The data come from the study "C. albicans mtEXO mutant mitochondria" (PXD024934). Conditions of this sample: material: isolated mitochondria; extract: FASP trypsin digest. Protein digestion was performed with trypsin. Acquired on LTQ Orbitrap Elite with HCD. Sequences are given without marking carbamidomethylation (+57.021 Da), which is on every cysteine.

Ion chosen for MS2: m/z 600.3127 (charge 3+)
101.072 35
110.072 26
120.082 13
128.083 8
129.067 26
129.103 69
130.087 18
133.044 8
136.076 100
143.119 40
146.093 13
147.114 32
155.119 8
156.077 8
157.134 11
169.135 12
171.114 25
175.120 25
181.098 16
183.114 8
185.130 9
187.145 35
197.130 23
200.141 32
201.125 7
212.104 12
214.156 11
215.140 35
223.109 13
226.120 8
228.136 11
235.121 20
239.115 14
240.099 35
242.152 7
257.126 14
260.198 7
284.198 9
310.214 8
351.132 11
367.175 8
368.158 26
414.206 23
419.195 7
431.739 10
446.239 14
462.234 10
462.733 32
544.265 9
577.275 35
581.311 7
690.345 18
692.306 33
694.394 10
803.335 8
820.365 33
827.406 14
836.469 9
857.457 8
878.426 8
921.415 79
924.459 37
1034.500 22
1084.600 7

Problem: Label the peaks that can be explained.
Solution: [(147.11, "y1 +K"), (462.23, "y4 +SNN"), (690.35, "y6 +LD"), (827.41, "y7 +H"), (414.21, "y7 2+"), (924.46, "y8 +P"), (462.73, "y8 2+"), (544.27, "y9 2+ +Y"), (257.13, "b2 +QQ"), (129.10, "y1-H2O"), (130.09, "y1-NH3"), (223.11, "y4-NH3 2+"), (239.12, "b2-H2O"), (240.10, "b2-NH3"), (367.18, "b3-H2O"), (368.16, "b3-NH3"), (581.31, "b5-H2O"), (694.39, "b6-H2O"), (857.46, "b7-H2O"), (101.07, "a1"), (110.07, "imm. H"), (136.08, "imm. Y")]

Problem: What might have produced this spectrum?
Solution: {"QQQITLYPHLDSNNK": "99%"}

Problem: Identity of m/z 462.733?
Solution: The peak at m/z 462.733 belongs to y8 2+, i.e. the last 8 residues (PHLDSNNK), charge 2+.

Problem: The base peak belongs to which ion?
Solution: m/z 136.076 corresponds to imm. Y, i.e. the immonium ion of tyrosine.

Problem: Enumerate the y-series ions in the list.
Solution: y1, y4, y6, y7, y8 and y9.

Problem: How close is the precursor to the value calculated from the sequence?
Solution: The calculated value is m/z 600.3076, and the resulting error is +8.5 ppm.